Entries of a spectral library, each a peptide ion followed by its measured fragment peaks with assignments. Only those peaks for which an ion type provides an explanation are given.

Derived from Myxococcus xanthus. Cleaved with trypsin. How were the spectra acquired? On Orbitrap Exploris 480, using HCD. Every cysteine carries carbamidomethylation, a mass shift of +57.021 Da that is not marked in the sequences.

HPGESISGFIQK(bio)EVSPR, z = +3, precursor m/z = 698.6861
272.172	65	y2+
284.123	14	internal-PGE
359.204	100	y3+
458.273	41	y4+
471.251	15	y6++
526.274	18	y7-H2O++
535.277	13	y7++
587.318	58	y5+
591.819	15	y8++
754.373	20	b12++
765.353	43	b8+
912.422	81	b9+
941.488	60	y6+
1025.505	35	b10+
1052.522	18	y7-NH3+
1069.548	63	y7+
1153.565	34	b11+
1182.634	16	y8+
Confidence: good